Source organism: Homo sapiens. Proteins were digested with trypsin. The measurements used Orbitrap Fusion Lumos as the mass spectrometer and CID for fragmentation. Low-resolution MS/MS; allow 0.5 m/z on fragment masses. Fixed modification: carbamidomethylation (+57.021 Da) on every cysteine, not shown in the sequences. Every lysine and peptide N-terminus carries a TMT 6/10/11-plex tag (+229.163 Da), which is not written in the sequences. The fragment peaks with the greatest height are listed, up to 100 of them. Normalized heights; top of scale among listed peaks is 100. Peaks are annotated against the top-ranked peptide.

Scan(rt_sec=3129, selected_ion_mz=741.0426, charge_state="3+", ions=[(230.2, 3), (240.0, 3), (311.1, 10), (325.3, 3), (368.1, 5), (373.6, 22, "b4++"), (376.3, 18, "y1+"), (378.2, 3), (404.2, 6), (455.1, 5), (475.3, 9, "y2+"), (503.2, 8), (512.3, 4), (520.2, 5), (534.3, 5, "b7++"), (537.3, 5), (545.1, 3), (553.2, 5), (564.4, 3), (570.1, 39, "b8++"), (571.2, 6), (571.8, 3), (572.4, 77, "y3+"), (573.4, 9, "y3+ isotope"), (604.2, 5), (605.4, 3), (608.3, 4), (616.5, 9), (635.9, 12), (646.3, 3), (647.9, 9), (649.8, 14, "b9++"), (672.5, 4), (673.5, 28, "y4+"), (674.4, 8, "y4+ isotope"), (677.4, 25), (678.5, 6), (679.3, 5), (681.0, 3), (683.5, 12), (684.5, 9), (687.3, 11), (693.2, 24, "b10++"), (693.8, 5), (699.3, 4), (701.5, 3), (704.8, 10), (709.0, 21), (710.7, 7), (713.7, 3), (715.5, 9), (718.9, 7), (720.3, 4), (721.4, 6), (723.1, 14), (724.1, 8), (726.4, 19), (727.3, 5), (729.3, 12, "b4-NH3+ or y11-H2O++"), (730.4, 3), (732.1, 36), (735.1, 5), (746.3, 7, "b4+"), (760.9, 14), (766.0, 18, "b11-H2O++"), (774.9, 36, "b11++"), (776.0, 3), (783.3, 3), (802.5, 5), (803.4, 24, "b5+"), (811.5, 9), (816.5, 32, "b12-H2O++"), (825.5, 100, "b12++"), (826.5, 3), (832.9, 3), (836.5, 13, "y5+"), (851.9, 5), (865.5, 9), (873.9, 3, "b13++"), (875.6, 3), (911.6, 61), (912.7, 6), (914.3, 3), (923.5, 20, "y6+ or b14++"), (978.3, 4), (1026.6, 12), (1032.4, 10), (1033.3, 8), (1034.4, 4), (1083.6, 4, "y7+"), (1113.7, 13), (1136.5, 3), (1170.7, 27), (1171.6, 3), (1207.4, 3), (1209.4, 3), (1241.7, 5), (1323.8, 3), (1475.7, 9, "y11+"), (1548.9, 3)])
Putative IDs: {"NRMDGTYACSYTPVK": 0.99}
Modified residues: only the fixed ones
Backbone bonds with an ion: 10 of 14
From protein: Filamin-B (FLNB, O75369)
Residues: 698-712
Neutral mass: 2220.106 Da